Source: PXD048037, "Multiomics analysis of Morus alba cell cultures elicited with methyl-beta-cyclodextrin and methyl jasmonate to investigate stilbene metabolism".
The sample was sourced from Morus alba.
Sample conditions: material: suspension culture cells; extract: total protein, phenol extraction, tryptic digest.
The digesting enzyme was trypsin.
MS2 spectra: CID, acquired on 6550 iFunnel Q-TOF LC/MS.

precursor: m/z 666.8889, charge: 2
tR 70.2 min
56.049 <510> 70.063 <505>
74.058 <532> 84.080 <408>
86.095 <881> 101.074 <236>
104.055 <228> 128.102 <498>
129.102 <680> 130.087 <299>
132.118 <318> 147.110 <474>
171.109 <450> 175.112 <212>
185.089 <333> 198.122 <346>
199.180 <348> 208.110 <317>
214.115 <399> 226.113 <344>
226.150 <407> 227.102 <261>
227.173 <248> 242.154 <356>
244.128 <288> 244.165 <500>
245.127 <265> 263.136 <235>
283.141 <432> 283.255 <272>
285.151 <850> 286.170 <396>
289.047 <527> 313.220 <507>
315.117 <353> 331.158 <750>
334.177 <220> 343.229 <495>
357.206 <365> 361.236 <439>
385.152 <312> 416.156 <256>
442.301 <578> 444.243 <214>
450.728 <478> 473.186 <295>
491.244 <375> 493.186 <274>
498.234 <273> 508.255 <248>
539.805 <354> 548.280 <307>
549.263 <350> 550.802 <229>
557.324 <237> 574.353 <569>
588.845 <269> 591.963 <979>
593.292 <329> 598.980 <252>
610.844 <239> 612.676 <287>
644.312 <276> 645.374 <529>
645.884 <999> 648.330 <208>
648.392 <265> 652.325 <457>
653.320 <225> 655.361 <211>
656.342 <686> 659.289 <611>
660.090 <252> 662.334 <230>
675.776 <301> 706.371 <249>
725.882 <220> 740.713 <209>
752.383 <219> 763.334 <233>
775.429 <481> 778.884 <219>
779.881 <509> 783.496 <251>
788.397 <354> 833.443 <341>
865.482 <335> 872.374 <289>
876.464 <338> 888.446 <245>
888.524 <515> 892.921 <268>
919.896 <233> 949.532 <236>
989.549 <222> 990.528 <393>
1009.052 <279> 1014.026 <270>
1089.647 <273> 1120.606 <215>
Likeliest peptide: (carb)-LGAVLQHEVVPK
Probability: 65%
Neutral mass: 1331.763 Da
Peaks accounted for: 147.110 -> y1 | 244.165 -> y2 | 343.229 -> y3 | 442.301 -> y4 | 949.532 -> y8 | 588.845 -> y11^2+ | 214.115 -> b2 | 285.151 -> b3 | 990.528 -> b9 | 130.087 -> y1-NH3 | 226.150 -> y2-H2O | 129.102 -> a1 | 70.063 -> imm(P) | 84.080 -> imm(K-NH3) | 86.095 -> imm(L/I)